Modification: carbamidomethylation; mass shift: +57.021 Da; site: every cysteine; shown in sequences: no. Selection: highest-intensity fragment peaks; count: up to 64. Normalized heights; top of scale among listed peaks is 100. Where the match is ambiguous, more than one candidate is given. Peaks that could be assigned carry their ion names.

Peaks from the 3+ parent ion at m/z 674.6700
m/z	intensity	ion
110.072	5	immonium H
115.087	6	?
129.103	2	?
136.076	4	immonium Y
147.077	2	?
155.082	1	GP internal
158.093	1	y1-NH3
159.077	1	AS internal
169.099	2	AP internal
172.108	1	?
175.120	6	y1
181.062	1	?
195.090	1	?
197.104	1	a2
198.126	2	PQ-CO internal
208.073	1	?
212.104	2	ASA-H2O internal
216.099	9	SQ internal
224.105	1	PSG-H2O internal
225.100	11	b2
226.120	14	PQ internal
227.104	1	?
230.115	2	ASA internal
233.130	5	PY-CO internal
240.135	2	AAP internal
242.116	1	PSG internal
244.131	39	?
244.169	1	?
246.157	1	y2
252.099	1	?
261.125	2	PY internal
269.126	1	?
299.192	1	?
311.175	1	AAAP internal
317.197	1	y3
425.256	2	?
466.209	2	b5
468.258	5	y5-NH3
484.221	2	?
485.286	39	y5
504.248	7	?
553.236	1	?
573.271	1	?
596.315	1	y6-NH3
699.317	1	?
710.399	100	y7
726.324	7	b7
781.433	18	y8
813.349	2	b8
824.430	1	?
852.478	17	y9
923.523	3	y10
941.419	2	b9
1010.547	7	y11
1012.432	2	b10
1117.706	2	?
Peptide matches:
- SHPSGPYSQASAAAPQPAAAR [secure]
PTMs: none; Formula: C86H132N28O29; Theoretical neutral mass: 2020.9715 Da; Protein's organism: Homo sapiens; Order not shown by the fragments: S1-H2, P3-G5, P6-Y7, P15-Q16, P17-A18

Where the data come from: Sample species: Homo sapiens. Note that fragmentation was by HCD.